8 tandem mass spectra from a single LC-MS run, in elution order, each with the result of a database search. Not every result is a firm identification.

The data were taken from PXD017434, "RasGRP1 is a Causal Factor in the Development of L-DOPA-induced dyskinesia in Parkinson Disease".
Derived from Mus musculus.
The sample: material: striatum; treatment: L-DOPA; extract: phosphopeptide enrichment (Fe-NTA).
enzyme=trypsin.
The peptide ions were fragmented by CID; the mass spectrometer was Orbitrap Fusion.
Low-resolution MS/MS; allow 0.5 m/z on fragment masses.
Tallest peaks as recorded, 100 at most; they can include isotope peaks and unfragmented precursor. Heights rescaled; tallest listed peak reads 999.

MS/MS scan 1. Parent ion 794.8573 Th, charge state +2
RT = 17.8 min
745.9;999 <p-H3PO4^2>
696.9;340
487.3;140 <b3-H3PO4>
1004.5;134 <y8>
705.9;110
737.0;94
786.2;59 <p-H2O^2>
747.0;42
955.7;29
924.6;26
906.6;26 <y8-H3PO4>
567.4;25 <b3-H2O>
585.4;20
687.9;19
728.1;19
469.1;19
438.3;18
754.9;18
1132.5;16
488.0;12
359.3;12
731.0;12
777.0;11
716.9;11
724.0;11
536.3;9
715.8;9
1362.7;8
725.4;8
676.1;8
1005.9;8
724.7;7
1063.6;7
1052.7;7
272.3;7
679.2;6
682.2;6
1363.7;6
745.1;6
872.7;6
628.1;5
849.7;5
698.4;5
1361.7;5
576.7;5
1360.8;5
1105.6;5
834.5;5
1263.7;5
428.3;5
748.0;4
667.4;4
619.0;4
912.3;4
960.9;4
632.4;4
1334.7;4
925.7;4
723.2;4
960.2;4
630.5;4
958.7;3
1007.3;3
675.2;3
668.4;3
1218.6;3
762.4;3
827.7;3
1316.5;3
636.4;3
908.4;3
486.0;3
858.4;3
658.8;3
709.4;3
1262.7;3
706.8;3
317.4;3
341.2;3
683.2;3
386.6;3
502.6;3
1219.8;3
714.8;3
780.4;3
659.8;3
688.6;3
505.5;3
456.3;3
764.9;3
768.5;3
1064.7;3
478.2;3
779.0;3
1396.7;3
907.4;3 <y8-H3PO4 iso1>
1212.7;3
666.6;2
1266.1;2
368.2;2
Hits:
  [TMT6plex]-SST[Phospho]PPRQS[Phospho]PSR (confidence 0.30)
  [TMT6plex]-S[Phospho]STPPRQS[Phospho]PSR (confidence 0.15)
  [TMT6plex]-SS[Phospho]TPPRQS[Phospho]PSR (confidence 0.10)
Same sequence; the site is what is uncertain.

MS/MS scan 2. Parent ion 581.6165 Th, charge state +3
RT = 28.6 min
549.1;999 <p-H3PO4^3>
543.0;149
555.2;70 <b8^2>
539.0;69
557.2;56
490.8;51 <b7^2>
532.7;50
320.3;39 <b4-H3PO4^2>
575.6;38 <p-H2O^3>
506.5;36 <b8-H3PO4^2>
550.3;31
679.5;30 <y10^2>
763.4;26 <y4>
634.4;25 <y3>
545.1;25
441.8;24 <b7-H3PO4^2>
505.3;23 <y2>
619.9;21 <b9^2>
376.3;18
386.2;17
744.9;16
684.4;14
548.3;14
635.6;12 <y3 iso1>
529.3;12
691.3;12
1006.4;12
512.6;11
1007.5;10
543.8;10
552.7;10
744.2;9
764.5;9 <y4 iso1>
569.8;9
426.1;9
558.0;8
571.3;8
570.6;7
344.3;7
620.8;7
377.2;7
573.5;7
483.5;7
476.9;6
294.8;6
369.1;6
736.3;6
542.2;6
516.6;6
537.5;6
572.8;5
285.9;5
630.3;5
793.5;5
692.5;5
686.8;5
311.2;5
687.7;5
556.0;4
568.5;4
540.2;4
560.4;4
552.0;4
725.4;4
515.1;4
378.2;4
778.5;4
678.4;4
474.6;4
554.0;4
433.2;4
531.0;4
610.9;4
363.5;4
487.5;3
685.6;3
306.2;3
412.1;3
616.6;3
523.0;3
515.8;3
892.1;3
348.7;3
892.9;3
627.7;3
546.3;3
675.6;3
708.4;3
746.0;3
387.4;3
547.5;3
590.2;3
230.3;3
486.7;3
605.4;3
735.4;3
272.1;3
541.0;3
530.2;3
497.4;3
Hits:
  [TMT6plex]-RPSS[Phospho]GGEEEEK[TMT6plex] (confidence 0.55)
  [TMT6plex]-RPS[Phospho]SGGEEEEK[TMT6plex] (confidence 0.40)
Same sequence; the site is what is uncertain.
Species: Mus musculus

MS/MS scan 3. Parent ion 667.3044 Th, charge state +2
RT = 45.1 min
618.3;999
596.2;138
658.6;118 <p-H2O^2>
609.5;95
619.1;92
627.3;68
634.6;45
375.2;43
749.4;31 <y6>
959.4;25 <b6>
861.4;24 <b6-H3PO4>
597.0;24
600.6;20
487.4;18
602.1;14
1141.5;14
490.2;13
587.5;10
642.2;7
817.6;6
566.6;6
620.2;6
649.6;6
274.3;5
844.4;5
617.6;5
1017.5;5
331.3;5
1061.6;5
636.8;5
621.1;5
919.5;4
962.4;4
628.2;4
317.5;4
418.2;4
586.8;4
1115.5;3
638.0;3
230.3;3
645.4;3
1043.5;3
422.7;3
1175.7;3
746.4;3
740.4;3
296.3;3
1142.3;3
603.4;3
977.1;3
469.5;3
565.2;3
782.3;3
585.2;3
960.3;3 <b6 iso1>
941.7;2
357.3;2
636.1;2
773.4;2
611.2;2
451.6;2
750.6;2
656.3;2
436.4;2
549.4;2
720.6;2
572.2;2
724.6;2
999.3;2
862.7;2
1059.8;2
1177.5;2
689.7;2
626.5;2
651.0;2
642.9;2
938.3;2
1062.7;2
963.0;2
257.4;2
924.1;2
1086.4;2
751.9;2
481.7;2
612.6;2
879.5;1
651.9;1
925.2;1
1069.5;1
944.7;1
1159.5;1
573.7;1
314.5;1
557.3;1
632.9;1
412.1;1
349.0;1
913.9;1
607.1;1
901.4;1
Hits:
  [TMT6plex]-STS[Phospho]MQDTVR (confidence 0.40)
  [TMT6plex]-S[Phospho]TSMQDTVR (confidence 0.40)
  [TMT6plex]-ST[Phospho]SMQDTVR (confidence 0.20)
Same sequence; the site is what is uncertain.
Species: Mus musculus

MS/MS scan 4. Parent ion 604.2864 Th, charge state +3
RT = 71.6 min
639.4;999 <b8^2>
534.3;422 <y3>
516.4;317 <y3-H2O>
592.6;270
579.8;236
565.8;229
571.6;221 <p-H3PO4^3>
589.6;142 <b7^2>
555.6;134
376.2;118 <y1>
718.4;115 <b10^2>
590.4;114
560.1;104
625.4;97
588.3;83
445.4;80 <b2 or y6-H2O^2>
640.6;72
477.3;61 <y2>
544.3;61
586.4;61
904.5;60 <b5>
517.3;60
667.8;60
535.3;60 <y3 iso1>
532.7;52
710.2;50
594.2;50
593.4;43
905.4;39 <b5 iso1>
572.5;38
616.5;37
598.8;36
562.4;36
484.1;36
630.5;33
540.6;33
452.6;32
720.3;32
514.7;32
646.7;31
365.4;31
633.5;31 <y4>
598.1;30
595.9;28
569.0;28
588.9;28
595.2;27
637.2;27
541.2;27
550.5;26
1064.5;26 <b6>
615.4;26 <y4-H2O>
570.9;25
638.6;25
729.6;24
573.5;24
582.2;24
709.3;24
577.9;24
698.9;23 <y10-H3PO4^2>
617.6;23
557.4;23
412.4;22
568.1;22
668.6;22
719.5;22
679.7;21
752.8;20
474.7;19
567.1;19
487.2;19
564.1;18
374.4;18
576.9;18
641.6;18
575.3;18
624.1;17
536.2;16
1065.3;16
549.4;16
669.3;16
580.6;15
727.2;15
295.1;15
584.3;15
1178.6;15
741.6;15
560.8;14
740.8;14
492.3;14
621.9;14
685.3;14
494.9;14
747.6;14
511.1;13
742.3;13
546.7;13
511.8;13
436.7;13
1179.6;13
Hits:
  [TMT6plex]-SQS[Phospho]EYC[Carbamidomethyl]NVGTK[TMT6plex] (confidence 0.80)
  [TMT6plex]-S[Phospho]QSEYC[Carbamidomethyl]NVGTK[TMT6plex] (confidence 0.15)
Same sequence; the site is what is uncertain.
Species: Mus musculus

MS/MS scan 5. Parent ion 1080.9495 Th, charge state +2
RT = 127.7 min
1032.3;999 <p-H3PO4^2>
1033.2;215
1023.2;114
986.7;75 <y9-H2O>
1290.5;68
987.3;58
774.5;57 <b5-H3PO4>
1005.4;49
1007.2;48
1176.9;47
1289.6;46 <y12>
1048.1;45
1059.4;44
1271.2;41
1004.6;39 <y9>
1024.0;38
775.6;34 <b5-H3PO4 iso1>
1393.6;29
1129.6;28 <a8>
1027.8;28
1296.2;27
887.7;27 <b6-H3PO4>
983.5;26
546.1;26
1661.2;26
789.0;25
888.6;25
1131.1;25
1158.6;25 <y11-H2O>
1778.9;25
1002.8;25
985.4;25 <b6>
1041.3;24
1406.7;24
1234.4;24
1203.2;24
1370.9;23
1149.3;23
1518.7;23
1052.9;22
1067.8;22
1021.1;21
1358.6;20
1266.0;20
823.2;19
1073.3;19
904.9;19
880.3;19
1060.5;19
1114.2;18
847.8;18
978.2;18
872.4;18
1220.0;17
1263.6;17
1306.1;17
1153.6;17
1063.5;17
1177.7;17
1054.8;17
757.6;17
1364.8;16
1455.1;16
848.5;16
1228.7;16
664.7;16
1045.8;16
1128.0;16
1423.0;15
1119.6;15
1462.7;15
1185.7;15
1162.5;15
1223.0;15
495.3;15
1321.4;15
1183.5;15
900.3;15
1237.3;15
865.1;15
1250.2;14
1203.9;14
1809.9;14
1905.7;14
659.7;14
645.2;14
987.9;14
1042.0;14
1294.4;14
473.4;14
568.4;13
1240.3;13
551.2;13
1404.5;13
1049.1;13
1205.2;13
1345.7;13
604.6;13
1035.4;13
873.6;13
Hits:
  [TMT6plex]-SC[Carbamidomethyl]S[Phospho]LDLGDTGGC[Carbamidomethyl]YGYAR (confidence 0.60)
  [TMT6plex]-S[Phospho]C[Carbamidomethyl]SLDLGDTGGC[Carbamidomethyl]YGYAR (confidence 0.40)
Same sequence; the site is what is uncertain.
Species: Mus musculus

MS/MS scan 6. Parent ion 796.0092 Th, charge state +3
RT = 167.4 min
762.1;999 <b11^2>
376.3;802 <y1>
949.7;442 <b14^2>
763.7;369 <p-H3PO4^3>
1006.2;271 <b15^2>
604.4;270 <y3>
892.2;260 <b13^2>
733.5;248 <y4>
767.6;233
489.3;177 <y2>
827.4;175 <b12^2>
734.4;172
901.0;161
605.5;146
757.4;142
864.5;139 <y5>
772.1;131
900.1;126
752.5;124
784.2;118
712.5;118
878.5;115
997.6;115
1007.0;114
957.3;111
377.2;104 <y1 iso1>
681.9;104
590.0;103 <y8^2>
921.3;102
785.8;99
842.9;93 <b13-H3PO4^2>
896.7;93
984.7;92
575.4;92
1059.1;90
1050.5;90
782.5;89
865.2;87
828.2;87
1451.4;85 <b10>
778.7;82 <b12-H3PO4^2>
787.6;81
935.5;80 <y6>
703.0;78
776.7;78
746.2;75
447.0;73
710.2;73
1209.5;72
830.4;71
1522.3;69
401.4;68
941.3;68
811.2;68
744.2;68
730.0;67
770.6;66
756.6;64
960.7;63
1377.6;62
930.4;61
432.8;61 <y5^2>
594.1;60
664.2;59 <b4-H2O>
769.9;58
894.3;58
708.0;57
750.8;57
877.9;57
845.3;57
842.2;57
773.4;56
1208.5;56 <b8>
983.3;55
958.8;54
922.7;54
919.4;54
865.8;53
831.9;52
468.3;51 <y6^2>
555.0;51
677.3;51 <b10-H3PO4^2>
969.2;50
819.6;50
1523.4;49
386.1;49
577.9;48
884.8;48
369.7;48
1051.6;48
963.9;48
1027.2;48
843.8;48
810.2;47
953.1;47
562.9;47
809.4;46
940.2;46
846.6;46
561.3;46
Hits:
  [TMT6plex]-DIGS[Phospho]ES[Phospho]TEDQAMEDIK[TMT6plex] (confidence 0.55)
  [TMT6plex]-DIGS[Phospho]EST[Phospho]EDQAMEDIK[TMT6plex] (confidence 0.25)
  [TMT6plex]-DIGSES[Phospho]T[Phospho]EDQAMEDIK[TMT6plex] (confidence 0.20)
Same sequence; the site is what is uncertain.
Species: Bos taurus

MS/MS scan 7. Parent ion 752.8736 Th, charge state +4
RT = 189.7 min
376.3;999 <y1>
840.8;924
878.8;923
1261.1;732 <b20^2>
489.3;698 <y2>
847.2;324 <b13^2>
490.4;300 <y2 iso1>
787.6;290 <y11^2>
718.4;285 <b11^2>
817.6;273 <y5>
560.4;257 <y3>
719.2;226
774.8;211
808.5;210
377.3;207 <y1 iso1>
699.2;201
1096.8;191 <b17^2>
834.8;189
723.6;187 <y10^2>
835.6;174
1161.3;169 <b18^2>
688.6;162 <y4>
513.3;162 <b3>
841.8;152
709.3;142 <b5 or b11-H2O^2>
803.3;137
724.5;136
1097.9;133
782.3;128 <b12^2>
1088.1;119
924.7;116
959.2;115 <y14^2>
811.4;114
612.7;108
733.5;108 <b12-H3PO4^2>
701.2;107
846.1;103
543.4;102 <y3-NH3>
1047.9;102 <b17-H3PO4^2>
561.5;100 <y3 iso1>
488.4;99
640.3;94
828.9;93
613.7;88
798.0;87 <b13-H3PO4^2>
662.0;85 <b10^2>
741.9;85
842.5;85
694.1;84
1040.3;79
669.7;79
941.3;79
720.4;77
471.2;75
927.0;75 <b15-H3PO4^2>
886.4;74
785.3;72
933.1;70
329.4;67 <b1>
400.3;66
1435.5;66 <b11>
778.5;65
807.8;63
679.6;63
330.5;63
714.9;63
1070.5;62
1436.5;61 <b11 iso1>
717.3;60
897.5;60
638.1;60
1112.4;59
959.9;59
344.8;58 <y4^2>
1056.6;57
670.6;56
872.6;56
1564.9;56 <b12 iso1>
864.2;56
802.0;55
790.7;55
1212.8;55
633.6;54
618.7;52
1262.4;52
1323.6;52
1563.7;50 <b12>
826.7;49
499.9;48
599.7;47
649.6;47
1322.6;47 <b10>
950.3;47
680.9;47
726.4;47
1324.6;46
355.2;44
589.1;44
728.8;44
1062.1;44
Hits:
  [TMT6plex]-VPSPVSS[Phospho]EDDLQEEEQLEQAIK[TMT6plex] (confidence 0.60)
  [TMT6plex]-VPSPVS[Phospho]SEDDLQEEEQLEQAIK[TMT6plex] (confidence 0.35)
Same sequence; the site is what is uncertain.
Species: Mus musculus

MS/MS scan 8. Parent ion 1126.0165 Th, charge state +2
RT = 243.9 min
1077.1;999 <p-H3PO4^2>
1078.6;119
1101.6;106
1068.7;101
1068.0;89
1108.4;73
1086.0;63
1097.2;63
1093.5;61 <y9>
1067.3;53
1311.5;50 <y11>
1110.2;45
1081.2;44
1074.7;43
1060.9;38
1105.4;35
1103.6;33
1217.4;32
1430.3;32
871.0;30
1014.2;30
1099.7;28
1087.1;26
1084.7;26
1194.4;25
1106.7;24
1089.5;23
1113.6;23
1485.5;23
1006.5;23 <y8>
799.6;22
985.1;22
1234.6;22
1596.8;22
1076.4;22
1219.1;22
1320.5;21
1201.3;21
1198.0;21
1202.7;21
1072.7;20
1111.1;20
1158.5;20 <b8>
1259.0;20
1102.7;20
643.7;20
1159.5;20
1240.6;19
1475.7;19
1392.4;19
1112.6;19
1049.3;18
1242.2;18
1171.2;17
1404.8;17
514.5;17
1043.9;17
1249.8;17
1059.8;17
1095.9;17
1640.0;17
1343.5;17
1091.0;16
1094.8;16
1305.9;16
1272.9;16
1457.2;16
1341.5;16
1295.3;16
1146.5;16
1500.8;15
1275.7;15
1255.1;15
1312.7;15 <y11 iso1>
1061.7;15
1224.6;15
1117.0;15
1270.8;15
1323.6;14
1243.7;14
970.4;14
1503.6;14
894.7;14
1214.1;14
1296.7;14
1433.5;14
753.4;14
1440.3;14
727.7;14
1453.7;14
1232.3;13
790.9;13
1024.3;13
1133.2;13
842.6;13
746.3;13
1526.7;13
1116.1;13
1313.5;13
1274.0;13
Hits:
  [TMT6plex]-S[Phospho]QSLTNAFSFSESSFFR (confidence 0.50)
  [TMT6plex]-SQS[Phospho]LTNAFSFSESSFFR (confidence 0.45)
Same sequence; the site is what is uncertain.
Species: Mus musculus